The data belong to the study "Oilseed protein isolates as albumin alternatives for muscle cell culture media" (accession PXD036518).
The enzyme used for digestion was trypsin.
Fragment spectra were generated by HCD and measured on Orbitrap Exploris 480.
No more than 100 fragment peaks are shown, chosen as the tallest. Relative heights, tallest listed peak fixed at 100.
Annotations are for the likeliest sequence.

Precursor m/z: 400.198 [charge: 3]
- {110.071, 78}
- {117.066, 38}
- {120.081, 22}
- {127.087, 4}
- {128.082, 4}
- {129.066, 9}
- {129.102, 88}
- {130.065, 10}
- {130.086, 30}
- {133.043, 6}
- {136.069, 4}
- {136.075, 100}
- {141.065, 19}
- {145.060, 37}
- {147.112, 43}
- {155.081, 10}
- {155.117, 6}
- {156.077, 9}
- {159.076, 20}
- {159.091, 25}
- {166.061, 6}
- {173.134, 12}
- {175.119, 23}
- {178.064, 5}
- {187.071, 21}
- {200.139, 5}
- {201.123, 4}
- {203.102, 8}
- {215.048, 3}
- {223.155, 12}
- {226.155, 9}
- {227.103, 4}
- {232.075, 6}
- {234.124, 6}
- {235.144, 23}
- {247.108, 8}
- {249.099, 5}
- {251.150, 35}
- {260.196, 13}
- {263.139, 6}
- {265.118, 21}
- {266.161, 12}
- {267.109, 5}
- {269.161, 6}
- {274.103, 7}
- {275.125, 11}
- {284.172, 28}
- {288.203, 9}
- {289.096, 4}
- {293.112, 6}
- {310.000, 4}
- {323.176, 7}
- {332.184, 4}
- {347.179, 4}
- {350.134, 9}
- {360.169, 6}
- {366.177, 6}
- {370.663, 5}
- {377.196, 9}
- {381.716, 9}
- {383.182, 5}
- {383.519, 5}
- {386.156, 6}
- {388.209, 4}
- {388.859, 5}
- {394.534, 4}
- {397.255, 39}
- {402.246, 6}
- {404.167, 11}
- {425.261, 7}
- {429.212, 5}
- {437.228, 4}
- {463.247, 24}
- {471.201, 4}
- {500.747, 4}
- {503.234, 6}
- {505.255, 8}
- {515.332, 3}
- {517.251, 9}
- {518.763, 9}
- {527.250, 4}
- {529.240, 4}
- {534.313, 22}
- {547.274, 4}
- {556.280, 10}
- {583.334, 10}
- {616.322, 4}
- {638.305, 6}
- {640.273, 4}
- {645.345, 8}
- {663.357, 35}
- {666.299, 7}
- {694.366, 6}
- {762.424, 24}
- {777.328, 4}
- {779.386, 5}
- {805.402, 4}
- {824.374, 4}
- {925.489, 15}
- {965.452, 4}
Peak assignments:
- 147.112: y1
- 260.196: y2
- 397.255: y3
- 534.313: y4
- 663.357: y5
- 332.184: y5 2+
- 762.424: y6
- 381.716: y6 2+
- 925.489: y7
- 463.247: y7 2+
- 556.280: y9 2+
- 145.060: b2
- 274.103: b3
- 129.102: y1-H2O
- 130.086: y1-NH3
- 645.345: y5-H2O
- 323.176: y5-H2O 2+
- 518.763: y8-H2O 2+
- 547.274: y9-H2O 2+
- 117.066: a2
- 159.076: internal-GE-CO
- 187.071: internal-GE
- 223.155: internal-HL-CO
- 235.144: internal-YV-CO
- 249.099: internal-EH-H2O
- 251.150: internal-HL
- 263.139: internal-YV
- 265.118: internal-EY-CO
- 267.109: internal-EH
- 275.125: internal-HH
- 293.112: internal-EY
- 350.134: internal-GEY
- 366.177: internal-VEH
- 386.156: internal-EHH-H2O
- 388.209: internal-HHL
- 404.167: internal-EHH
- 503.234: internal-VEHH
- 517.251: internal-EHHL
- 529.240: internal-YVEH
- 110.071: immonium H
- 136.075: immonium Y
Proposed peptide: SGEYVEHHLK, probability 0.99
Calculated monoisotopic mass: 1197.5778 Da; Matched intensity: 66%; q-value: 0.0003; Neutral mass: 1197.572 Da; Residues whose order the peaks leave open: none